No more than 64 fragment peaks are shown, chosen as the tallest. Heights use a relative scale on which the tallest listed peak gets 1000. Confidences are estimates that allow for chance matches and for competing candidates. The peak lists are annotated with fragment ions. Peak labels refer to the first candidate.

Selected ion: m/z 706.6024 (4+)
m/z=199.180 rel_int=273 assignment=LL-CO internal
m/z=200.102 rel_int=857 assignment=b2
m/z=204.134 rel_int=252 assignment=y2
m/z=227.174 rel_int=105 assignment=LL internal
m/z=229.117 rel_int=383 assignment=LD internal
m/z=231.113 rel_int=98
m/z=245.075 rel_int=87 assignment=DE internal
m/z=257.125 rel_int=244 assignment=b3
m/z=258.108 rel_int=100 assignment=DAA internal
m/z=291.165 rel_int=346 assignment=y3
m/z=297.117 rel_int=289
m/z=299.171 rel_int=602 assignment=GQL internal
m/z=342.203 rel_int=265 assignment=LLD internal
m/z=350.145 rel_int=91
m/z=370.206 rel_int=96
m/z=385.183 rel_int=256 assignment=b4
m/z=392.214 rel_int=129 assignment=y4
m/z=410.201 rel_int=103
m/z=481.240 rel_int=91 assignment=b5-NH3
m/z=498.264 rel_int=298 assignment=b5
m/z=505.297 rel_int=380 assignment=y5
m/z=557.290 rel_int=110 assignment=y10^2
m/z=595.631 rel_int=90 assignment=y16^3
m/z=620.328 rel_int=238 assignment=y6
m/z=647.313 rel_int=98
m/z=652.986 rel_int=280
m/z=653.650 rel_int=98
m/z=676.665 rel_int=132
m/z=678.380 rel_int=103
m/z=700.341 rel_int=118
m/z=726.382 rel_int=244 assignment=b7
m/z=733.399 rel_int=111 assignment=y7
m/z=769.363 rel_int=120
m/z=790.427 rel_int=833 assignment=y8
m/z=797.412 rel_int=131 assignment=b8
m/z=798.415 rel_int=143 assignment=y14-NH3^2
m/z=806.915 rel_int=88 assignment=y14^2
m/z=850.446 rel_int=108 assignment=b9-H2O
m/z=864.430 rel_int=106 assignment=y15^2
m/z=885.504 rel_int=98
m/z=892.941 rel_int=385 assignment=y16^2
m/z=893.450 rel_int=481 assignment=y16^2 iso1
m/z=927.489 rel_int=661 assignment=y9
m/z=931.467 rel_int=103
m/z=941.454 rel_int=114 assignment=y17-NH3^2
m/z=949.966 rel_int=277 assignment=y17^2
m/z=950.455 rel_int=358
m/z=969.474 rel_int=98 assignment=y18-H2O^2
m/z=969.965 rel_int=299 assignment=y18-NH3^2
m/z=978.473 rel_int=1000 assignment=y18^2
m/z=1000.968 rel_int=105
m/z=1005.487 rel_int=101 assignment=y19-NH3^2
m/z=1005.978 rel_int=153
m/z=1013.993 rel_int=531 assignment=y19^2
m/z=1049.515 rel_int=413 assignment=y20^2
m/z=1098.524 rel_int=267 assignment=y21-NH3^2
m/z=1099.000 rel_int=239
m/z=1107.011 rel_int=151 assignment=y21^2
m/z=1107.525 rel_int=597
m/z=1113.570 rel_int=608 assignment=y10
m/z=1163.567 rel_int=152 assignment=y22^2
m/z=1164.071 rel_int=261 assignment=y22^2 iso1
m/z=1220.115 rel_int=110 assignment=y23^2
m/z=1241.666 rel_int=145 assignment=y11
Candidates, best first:
#1 AQGQLLDAAGNGDEELKWHGLDLTSGK [very high]
Mods: none
Molecular formula: C121H191N35O43
Monoisotopic mass: 2822.3835 Da
Explained intensity: 80%
Backbone bonds with an ion: 22 of 26
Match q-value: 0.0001
Organism: Toxoplasma gondii
Precursor neutral mass: 2822.380 Da
Order taken from the database: A1-Q2, E14-L16, G26-K27

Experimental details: Organism(s): Toxoplasma gondii GT1. For digestion, trypsin was used. Spectrometer: Q Exactive Plus.